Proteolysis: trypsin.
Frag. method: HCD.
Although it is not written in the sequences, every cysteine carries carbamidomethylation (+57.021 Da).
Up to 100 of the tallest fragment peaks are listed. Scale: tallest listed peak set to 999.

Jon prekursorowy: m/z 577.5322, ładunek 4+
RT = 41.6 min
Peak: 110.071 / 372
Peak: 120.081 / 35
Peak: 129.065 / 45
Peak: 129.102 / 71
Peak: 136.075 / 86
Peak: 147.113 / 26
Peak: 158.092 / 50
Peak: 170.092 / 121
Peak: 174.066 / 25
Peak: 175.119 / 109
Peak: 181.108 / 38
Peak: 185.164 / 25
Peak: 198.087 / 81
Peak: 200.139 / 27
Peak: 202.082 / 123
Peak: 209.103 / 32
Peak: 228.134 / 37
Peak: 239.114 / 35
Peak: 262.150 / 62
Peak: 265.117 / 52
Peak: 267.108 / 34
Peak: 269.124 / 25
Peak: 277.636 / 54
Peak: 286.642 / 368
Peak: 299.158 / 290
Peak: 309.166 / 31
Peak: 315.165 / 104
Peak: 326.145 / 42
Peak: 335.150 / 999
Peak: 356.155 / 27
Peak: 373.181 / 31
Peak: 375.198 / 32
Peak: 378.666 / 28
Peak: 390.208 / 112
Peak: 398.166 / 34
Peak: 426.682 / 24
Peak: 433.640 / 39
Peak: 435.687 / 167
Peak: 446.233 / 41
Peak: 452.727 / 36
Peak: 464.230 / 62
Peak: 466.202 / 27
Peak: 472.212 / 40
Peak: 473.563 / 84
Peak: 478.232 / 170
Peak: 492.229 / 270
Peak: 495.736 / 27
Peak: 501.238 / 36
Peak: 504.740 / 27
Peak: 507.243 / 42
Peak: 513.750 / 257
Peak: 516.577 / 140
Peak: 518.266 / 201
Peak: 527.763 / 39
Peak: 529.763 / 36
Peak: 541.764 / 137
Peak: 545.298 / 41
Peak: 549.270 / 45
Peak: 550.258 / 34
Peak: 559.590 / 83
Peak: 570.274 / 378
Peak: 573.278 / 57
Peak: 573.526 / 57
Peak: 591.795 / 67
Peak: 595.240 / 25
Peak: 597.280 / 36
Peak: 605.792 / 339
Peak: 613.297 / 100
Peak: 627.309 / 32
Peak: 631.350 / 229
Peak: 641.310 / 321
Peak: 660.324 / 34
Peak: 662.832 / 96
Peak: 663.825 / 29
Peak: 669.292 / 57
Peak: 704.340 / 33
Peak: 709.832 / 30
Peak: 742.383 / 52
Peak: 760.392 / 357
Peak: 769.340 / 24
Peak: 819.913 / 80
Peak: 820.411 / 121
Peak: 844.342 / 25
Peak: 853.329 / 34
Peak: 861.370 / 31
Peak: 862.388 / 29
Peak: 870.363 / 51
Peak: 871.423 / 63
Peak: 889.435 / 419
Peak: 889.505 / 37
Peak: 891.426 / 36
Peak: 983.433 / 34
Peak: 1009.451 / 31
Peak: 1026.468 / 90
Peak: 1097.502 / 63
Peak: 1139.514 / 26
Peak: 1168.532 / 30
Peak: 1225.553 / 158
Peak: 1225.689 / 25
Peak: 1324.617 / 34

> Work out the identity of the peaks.
y1 +R 175.119, y2 +S 262.150, y3 +Q 390.208, y4 +Q 518.266, y5 +L 631.350, y6 +E 760.392, y7 +E 889.435, y8 2+ +H 513.750, y9 2+ +A 549.270, y11 2+ +GA 613.297, y12 2+ +V 662.832, y15 2+ +SNL 819.913, b6 669.292, b6 2+ 335.150, b7 2+ +S 378.666, b8 +N 870.363, b8 2+ 435.687, b9 2+ +L 492.229, b10 2+ +V 541.764, b11 2+ +G 570.274, b12 2+ +A 605.792, b13 2+ +A 641.310, b14 3+ +H 473.563, b15 3+ +E 516.577, b16 3+ +E 559.590, b17 3+ +L 597.280, y1-NH3 158.092, y3-NH3 373.181, y4-NH3 501.238, y6-H2O 742.383, y7-H2O 871.423, y8-H2O 2+ 504.740, b5-H2O 2+ 269.124, b6-H2O 2+ 326.145, b8-H2O 2+ 426.682, precursor-NH3 4+ 573.278, int(GA) 129.065, int(AH-CO) 181.108, int(NL-CO) 200.139, int(NS) 202.082, int(AH) 209.103, int(NL) 228.134, int(HE-CO) 239.114, int(HE) 267.108, int(SNL) 315.165, immonium H 110.071, precursor-NH3 4+ isotope 573.526, y15 2+ isotope 820.411

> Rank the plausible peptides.
(-17.03)-QSAERNSNLVGAAHEELQQSR (confidence 0.99)

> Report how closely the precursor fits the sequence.
Theory gives m/z 577.5323; the error is then -0.1 ppm.